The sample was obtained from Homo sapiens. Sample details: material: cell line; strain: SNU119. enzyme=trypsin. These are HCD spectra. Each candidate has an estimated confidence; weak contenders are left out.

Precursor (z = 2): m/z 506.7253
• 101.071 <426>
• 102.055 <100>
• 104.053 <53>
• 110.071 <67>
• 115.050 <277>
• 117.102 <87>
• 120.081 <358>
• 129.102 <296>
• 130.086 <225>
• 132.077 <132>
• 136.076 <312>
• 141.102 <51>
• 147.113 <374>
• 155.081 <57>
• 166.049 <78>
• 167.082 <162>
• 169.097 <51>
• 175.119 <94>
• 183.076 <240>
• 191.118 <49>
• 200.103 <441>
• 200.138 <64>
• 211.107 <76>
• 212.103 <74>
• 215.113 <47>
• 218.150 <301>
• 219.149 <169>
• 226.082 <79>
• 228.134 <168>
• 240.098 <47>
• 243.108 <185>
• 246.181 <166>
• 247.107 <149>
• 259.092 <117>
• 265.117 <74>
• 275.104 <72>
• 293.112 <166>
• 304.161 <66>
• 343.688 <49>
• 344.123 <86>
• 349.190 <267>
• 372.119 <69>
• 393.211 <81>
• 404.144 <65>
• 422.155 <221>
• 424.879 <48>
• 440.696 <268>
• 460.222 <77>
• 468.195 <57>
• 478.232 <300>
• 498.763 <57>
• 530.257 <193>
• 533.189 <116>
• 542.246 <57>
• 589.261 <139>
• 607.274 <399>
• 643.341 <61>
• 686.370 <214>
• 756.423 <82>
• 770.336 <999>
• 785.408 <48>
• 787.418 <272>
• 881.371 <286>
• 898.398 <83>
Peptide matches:
1) (carb)-AQYEEMAK (prob. 99%)
PTMs: carbamylation on the N-terminus
Chemical formula: C42H65N11O16S
Theoretical neutral mass: 1011.4331 Da
Precursor mass error: +2.9 ppm
Protein's organism: Homo sapiens
Stretches of unproven order: none
Identified fragments:
* 101.071 = imm Q
* 102.055 = imm E
* 104.053 = imm M
* 115.050 = b1
* 129.102 = y1-H2O
* 130.086 = y1-NH3
* 136.076 = imm Y
* 147.113 = y1
* 200.138 = y2-H2O
* 215.113 = a2
* 218.150 = y2
* 226.082 = b2-NH3
* 243.108 = b2
* 259.092 = int(EE)
* 265.117 = int(YE-CO)
* 275.104 = int(YE-H2O)
* 293.112 = int(YE)
* 349.190 = y3
* 404.144 = int(YEE-H2O)
* 422.155 = int(YEE)
* 440.696 = y7-H2O 2+
* 460.222 = y4-H2O
* 478.232 = y4
* 589.261 = y5-H2O
* 607.274 = y5
* 770.336 = y6
* 881.371 = y7-NH3
* 898.398 = y7